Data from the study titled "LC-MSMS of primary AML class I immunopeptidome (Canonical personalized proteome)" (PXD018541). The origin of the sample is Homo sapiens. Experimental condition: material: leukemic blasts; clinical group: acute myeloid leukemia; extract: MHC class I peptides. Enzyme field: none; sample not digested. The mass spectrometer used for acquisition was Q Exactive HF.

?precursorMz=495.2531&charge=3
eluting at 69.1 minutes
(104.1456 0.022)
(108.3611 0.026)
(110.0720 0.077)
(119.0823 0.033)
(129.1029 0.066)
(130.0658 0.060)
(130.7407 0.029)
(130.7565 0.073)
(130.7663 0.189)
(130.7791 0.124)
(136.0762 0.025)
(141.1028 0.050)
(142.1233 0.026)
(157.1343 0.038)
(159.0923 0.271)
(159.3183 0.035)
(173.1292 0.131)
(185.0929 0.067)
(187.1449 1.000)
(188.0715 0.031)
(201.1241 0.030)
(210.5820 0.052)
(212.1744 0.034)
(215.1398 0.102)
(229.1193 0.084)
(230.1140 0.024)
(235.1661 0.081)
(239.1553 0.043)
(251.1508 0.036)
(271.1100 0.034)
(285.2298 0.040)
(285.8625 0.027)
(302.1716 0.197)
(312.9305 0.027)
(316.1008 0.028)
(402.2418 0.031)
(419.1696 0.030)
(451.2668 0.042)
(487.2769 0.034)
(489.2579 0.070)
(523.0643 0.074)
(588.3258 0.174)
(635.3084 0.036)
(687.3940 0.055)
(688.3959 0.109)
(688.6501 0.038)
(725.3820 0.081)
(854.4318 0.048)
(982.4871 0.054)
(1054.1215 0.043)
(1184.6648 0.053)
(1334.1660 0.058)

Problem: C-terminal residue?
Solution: It is tryptophan (W).

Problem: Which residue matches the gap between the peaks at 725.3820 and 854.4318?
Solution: Spacing 129.0498 -> glutamate (E), residue mass 129.0426.

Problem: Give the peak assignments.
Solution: y3 +RQW (489.26) | y4 +V (588.33) | y5 +H (725.38) | y6 +E (854.43) | y7 +Q (982.49) | y9^2 +WT (635.31) | b2 +TL (215.14) | a2 (187.14) | internal TQ (230.11) | Imm-H (110.07) | Imm-W (159.09)

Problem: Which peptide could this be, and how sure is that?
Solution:
  TLWTQEHVRQW, probability 99%